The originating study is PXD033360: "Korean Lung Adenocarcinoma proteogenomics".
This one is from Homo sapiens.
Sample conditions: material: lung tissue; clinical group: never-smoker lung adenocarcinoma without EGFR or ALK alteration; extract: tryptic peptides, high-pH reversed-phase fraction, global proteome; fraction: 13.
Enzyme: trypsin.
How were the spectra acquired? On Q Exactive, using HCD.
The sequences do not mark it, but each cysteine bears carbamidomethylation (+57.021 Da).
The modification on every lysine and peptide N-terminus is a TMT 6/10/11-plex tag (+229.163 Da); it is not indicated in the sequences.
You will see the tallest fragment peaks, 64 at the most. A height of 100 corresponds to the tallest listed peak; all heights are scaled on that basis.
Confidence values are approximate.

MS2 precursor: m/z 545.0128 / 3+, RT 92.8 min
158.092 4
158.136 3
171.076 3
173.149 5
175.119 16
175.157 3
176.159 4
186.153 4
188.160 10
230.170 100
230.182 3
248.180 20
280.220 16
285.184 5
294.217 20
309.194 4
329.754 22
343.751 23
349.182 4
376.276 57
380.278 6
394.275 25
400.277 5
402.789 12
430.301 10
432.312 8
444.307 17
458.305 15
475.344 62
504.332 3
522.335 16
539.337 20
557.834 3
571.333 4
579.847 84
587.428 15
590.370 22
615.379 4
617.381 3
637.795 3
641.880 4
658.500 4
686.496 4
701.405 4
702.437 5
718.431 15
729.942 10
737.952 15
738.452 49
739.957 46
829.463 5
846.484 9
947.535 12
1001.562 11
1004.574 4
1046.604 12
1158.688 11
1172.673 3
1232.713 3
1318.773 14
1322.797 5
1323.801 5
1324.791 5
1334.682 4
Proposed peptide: KVTQQDVK 99%
Modifications: only the fixed ones
Formula: C64[13C]12H132N15[15N]3O20
Species: Homo sapiens
Stretches of unproven order: none
Identified fragments: 230.170 = intact tag, 294.217 = b1++, 343.751 = b2++, 376.276 = y1, 394.275 = b3++, 458.305 = b4++, 475.344 = y2, 522.335 = b5++, 539.337 = prec-NH3+++, 571.333 = b6-NH3++, 579.847 = b6++, 587.428 = b1, 590.370 = y3, 658.500 = a2, 686.496 = b2, 701.405 = y4-NH3, 718.431 = y4, 829.463 = y5-NH3, 846.484 = y5, 947.535 = y6, 1046.604 = y7, 1158.688 = b6